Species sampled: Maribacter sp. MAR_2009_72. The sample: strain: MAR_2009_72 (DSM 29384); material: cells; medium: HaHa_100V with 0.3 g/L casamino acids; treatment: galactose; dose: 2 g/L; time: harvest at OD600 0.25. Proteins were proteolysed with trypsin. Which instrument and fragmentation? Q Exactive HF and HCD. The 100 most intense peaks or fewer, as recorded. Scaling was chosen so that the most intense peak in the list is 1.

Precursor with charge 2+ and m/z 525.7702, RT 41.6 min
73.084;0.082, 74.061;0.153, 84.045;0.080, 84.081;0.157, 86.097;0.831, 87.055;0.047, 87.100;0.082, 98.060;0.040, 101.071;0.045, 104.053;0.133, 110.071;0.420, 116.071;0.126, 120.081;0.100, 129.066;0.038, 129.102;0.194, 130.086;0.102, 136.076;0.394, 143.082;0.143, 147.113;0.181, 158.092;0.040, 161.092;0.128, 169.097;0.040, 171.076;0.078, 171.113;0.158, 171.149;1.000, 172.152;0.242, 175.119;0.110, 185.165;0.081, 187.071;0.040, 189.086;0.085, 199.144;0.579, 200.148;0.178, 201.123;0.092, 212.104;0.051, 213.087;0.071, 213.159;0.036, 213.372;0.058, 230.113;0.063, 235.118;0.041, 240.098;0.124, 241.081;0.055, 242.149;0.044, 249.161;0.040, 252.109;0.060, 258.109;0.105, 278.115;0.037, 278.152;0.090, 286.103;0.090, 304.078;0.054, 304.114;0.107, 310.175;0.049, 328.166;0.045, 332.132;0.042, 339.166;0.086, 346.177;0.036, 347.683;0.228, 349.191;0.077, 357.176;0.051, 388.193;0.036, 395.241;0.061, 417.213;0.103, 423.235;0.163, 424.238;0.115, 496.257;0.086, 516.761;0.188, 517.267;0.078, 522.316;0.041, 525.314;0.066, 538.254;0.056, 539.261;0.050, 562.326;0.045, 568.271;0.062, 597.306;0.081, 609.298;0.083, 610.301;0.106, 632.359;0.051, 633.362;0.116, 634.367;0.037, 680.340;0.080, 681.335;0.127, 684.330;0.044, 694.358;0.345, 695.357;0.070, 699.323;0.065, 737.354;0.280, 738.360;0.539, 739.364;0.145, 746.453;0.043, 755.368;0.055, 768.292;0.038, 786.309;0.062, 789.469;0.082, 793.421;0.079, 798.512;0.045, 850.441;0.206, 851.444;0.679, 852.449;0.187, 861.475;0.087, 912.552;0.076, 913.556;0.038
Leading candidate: QEVPTFAMK (99%)
Formula: C47H75N11O14S; Theoretical neutral mass: 1049.5216 Da; Error: +4.1 ppm; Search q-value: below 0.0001; Residues the ladder does not order: Q1-E2
Identified fragments:
* 74.06 = Imm-T
* 84.05 = Imm-E-H2O
* 84.08 = Imm-K-NH3
* 101.07 = a1
* 104.05 = Imm-M
* 120.08 = Imm-F
* 129.10 = y1-H2O
* 130.09 = y1-NH3
* 147.11 = y1
* 230.11 = a2
* 240.10 = b2-H2O
* 241.08 = b2-NH3
* 258.11 = b2
* 278.15 = y2
* 339.17 = b3-H2O
* 347.68 = y6²⁺
* 349.19 = y3
* 357.18 = b3
* 496.26 = y4
* 516.76 = precursor-H2O²⁺
* 517.27 = precursor-H2O²⁺ 13C
* 538.25 = b5-NH3
* 597.31 = y5
* 684.33 = b6-H2O
* 694.36 = y6
* 695.36 = y6 13C
* 755.37 = b7-H2O
* 793.42 = y7